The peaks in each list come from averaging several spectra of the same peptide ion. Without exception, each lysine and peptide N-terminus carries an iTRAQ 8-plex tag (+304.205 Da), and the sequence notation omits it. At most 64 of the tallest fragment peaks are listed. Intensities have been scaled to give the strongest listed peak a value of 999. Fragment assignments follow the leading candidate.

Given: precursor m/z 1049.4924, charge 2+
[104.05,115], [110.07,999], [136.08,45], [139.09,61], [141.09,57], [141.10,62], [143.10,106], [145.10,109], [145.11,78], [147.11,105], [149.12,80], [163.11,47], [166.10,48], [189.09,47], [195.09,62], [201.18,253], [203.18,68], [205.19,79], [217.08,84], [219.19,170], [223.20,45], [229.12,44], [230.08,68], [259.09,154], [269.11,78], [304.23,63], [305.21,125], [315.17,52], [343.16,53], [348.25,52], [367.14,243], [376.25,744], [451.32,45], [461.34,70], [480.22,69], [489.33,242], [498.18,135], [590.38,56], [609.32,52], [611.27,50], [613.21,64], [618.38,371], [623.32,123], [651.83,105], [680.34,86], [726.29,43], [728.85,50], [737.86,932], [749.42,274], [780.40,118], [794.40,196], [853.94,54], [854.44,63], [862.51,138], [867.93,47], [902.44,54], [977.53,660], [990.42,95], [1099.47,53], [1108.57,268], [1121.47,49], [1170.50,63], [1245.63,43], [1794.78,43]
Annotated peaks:
110.07 immonium H
737.86 b11++
376.25 b1
977.53 b6
618.38 b3
749.42 b4
1108.57 b7
367.14 internal HGGD
489.33 b2
794.40 b12++
259.09 y2-H2O
862.51 b5
305.21 whole tag
623.32 b8++
104.05 immonium M
651.83 b9++
990.42 y9
680.34 b10++
217.08 internal SE
269.11 internal MH
461.34 a2
230.08 internal GGD
195.09 internal HG
590.38 a3
902.44 b14-H2O++
343.16 internal GGDL
348.25 a1
728.85 b11-H2O++
1121.47 y10
189.09 internal SE-CO
867.93 b13++
229.12 internal ID
1245.63 b8
Suggested sequence: ALEMIDMHGGDLFSEE
Confidence: very strong, 99%
Calculated mass: 2096.9701 Da | Share of listed intensity explained: 74% | Cleavages seen: 13 of 15 | From protein: Cell shape-determining protein MreB (mreB, P0A9X4) | Location: 332-347 | Species: Escherichia coli | Order taken from the database: S14-E16

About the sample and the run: Sample species: Escherichia coli. MS2 fragmentation method: HCD.